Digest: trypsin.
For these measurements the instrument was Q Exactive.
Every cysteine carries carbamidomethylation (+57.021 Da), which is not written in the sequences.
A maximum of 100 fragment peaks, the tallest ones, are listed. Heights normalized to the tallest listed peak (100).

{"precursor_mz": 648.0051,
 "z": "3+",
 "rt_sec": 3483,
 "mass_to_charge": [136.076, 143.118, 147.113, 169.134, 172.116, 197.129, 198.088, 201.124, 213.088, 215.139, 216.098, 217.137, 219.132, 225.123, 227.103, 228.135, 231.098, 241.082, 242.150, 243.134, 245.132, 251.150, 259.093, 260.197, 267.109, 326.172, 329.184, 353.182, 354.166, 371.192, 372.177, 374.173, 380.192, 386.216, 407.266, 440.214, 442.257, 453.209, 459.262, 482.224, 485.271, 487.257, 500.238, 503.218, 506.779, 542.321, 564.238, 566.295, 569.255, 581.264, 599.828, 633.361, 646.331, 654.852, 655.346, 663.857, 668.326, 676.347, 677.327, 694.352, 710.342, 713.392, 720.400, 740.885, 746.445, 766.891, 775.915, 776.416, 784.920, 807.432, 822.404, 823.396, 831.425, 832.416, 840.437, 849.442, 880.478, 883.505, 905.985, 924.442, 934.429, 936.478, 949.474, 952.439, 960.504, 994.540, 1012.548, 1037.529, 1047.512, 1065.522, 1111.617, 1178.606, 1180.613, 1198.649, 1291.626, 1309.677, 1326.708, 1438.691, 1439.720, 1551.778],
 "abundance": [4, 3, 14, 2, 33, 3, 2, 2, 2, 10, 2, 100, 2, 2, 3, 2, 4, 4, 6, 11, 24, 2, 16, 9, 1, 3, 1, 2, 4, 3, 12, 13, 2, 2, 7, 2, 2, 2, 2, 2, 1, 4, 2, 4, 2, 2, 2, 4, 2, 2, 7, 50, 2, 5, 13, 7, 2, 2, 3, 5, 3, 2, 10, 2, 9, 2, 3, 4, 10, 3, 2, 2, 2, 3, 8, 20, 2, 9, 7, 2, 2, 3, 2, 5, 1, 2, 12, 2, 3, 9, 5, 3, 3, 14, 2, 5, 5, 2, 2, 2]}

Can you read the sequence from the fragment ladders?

Precursor m/z 648.0051 at 3+ works out to 1940.993 Da neutral mass.

y fragments, read from the C-terminus, starting with one water and one proton (19.018):
y1 147.113: +128.095 = K
y2 260.197: +113.084 = L/I
y3 407.266: +147.069 = F
y5 633.361: +226.095 = a gap consistent with E + P
y6 746.445: +113.084 = L/I
y7 883.505: +137.060 = H
y8 1012.548: +129.043 = E
y9 1111.617: +99.069 = V
y10 1198.649: +87.032 = S
y11 1326.708: +128.059 = Q
What is left from the last y ion to MH+: 615.29 = an unread stretch

b ladder, starting at 1.007 for a proton, read from the N-terminus:
b2 245.132: +244.125 = a gap consistent with F + P, or L/I + M
b3 374.173: +129.041 = E
b4 503.218: +129.045 = E

Joining the ladders at b 503.218 and y 1326.708: 113.08 = L/I

Result: <244.125>EELQSVEHL<226.095>FLK, incomplete where a mass is shown. Each L may be isoleucine.

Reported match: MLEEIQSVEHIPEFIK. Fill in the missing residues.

244.125 Da is ML, whose residues add up to 244.125.
226.095 Da is PE, whose residues add up to 226.095.
Whole peptide: calculated 1940.992 Da, measured 1940.993.

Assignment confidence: 99%
Peaks accounted for: y1 at 147.113, internal QS-H2O at 198.088, internal LE-CO at 215.139, internal QS at 216.098, a2 at 217.137, internal LE-H2O at 225.123, internal PE at 227.103, internal EE-CO at 231.098, internal EE-H2O at 241.082, internal IQ at 242.150, internal LE at 243.134, b2 at 245.132, internal HI at 251.150, internal EE at 259.093, y2 at 260.197, internal EH at 267.109, internal IQS at 329.184, internal EIQ-H2O at 353.182, internal LEE-H2O at 354.166, internal EIQ at 371.192, internal LEE at 372.177, b3 at 374.173, internal EHI at 380.192, y3 at 407.266, y7²⁺ at 442.257, internal SVEH at 453.209, internal IPEF at 487.257, internal EEIQ at 500.238, b4 at 503.218, y8²⁺ at 506.779, y10²⁺ at 599.828, y5 at 633.361, y11-H2O²⁺ at 654.852, y11²⁺ at 663.857, y12²⁺ at 720.400, y6 at 746.445, y13-H2O²⁺ at 775.915, y13-H2O²⁺ iso1 at 776.416, y13²⁺ at 784.920, y14-H2O²⁺ at 840.437, y14²⁺ at 849.442, y7 at 883.505, y15²⁺ at 905.985, y8-H2O at 994.540, y8 at 1012.548, y9 at 1111.617, y10 at 1198.649, b11-H2O at 1291.626, y11 at 1326.708